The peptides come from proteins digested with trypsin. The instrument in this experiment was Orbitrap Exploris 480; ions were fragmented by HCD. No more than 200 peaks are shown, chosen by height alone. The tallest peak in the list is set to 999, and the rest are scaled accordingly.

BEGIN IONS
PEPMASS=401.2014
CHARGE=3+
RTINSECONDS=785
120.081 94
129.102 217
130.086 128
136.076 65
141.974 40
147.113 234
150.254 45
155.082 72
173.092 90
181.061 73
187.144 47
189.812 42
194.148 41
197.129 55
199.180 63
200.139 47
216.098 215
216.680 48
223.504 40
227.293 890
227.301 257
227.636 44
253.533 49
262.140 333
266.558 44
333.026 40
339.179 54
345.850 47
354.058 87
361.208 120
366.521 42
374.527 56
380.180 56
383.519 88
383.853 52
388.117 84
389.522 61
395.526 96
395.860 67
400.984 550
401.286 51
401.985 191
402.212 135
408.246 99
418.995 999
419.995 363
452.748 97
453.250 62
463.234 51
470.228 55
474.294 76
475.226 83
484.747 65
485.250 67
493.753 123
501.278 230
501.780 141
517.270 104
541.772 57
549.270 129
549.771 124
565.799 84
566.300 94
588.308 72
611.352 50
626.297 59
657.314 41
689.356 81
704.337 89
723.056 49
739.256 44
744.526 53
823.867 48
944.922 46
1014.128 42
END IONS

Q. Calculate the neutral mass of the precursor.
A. Multiplying (m/z − 1.00728) by 3 gives a neutral mass of 1200.582 Da.

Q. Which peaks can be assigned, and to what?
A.
129.102: y1-H2O
130.086: y1-NH3
147.113: y1
216.098: b2
262.140: y2
361.208: y3
395.526: p-NH3+++
395.860: p-NH3+++ isotope
474.294: y4
484.747: y8-H2O++
485.250: y8-H2O++ isotope
493.753: y8++
549.270: y9-NH3++
549.771: y9-NH3++ isotope
611.352: y5

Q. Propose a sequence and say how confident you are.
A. SQEM[Oxidation]VHLVN[Deamidated]K (99%)

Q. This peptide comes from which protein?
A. CD44 antigen (CD44, P16070), residues 706 to 715.

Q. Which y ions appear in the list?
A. y1, y2, y3, y4, y5 and y8.